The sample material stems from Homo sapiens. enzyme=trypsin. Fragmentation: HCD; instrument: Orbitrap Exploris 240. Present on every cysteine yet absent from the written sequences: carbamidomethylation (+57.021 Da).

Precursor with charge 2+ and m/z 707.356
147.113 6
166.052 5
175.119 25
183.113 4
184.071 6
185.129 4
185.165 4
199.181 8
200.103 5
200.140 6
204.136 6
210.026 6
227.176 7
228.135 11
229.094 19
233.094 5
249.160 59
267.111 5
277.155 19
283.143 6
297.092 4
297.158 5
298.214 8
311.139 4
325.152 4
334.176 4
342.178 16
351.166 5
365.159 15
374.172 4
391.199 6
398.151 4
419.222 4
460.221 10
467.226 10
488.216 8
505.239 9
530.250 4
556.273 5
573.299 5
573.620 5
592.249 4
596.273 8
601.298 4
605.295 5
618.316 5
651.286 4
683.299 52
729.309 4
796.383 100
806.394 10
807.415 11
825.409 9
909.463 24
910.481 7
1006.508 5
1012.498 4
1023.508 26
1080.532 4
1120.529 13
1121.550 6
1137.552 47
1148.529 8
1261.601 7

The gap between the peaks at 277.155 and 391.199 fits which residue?
The gap comes to 114.044. The residue that fits is asparagine (N), residue mass 114.043.

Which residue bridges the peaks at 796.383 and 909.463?
Gap: 113.080 | Match: leucine or isoleucine (L/I) | Residue mass: 113.084

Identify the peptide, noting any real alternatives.
  YLNNIISEYER (almost certain)

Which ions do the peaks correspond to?
m/z 175.119: y1
m/z 199.181: int(II-CO)
m/z 200.140: int(LN-CO)
m/z 227.176: int(II)
m/z 228.135: int(LN)
m/z 229.094: int(NN)
m/z 249.160: a2
m/z 277.155: b2
m/z 342.178: int(LNN)
m/z 374.172: b3-NH3
m/z 391.199: b3
m/z 467.226: y3
m/z 488.216: b4-NH3
m/z 505.239: b4
m/z 596.273: y4
m/z 601.298: b5-NH3
m/z 618.316: b5
m/z 683.299: y5
m/z 796.383: y6
m/z 909.463: y7
m/z 1023.508: y8
m/z 1120.529: y9-NH3
m/z 1137.552: y9

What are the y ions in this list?
y1, y3, y4, y5, y6, y7, y8 and y9.